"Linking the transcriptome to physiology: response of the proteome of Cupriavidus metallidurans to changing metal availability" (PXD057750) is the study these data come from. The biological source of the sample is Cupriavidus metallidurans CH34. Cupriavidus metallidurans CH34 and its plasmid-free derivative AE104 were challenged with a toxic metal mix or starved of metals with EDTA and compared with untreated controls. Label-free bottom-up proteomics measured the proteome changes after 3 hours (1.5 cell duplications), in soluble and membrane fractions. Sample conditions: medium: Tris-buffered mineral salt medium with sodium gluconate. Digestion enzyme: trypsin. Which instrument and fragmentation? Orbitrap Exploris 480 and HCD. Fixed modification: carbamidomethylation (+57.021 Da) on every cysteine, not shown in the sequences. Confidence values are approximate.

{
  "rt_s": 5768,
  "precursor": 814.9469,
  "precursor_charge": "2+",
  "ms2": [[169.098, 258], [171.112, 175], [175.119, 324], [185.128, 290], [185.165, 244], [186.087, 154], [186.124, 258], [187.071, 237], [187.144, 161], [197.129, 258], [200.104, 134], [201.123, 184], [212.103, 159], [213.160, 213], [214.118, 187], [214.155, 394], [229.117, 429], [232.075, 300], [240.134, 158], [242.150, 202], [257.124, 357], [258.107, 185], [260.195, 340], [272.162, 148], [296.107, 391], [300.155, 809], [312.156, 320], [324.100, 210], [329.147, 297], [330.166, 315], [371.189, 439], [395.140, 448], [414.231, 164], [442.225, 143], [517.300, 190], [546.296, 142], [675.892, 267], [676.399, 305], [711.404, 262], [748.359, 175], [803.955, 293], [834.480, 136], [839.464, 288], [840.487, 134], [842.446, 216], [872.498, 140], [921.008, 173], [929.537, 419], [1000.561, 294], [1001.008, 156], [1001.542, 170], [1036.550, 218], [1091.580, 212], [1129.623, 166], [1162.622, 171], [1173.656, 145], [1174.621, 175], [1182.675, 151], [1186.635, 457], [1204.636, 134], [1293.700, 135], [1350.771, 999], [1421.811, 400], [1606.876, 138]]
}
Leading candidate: LDTLGEAGGATLAQALK
Match confidence: strong
Modified residues: none
Precursor error: +0.7 ppm
Matched intensity: 16%
Bond coverage: 6 of 16
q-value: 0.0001
Protein's organism: Cupriavidus metallidurans
Precursor neutral mass: 1627.879 Da
Stretches of unproven order: L1-D2, E6-A7, G8-A15, L16-K17
Peaks accounted for: 201.123 is a2, 229.117 is b2, 260.195 is y2, 312.156 is b3-H2O, 330.166 is b3, 929.537 is y10, 1129.623 is y12, 1186.635 is y13
Likely also present: ADIAACYAGQAPAALRPLDEQIK, charge 3, m/z 814.75; its peaks: 187.071 is b2, 300.155 is b3, 371.189 is b4, 442.225 is b5, 1182.675 is y10, 1350.771 is y12, 1421.811 is y13, 1606.876 is y15